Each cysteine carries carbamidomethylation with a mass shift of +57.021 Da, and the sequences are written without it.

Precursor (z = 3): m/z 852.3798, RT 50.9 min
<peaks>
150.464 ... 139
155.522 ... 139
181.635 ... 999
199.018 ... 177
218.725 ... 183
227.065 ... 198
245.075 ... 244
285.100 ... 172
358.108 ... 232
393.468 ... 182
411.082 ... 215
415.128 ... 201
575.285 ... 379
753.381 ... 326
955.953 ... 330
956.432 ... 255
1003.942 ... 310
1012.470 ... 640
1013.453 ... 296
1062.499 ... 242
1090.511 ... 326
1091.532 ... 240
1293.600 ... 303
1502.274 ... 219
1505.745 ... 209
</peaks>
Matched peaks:
1012.470	y18^2+
1090.511	y20^2+
753.381	y13^2+
1003.942	y18-NH3^2+
1293.600	y11
245.075	b2
358.108	b3-H2O
1505.745	y13
415.128	b4-H2O
227.065	b2-H2O
Peptide matches:
1. EDMGVNSDAMLVDNDKVDELMSK (confidence 60%)

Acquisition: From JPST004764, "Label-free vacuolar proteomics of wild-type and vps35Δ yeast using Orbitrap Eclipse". Sample source (organism): Saccharomyces cerevisiae. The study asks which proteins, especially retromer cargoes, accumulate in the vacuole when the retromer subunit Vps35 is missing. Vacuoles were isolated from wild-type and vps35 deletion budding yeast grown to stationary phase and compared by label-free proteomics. Sample conditions: strain: BY4741; material: isolated vacuoles; genotype: vps35 deletion; time: stationary phase. Proteins were digested with trypsin. Spectra from Orbitrap Eclipse, fragmentation method HCD.